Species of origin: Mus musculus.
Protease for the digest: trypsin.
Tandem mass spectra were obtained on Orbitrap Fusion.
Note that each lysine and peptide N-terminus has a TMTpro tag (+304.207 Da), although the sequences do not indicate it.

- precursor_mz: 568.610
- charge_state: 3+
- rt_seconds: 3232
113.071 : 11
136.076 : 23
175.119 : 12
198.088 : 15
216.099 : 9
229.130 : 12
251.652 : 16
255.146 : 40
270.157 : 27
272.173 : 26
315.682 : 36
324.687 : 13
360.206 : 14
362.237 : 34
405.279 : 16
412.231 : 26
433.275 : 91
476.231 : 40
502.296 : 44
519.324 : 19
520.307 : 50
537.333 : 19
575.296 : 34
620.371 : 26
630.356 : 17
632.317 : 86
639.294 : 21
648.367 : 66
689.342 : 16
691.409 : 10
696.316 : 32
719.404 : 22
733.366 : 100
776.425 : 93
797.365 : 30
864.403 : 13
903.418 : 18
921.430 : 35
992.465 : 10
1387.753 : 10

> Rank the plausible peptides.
{"GASQAGMTGYGM(+15.99)PR": "99%"}

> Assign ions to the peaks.
* 733.366 = y7-64
* 776.425 = b6
* 433.275 = b2
* 632.317 = y6-64
* 648.367 = b4
* 520.307 = b3
* 502.296 = b3-18
* 255.146 = y2-17
* 476.231 = y4
* 921.430 = y9-64
* 575.296 = y5-64
* 362.237 = b1
* 696.316 = y6
* 797.365 = y7
* 412.231 = y4-64
* 272.173 = y2
* 620.371 = a4
* 136.076 = imm(Y)
* 719.404 = b5
* 639.294 = y5
* 630.356 = b4-18
* 405.279 = a2
* 198.088 = int(SQ-18)
* 864.403 = y8-64
* 175.119 = y1
* 691.409 = a5
* 992.465 = y10-64
* 216.099 = int(SQ)

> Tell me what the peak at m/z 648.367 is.
What appears at m/z 648.367 is b4, namely the first 4 residues (GASQ), charge 1+.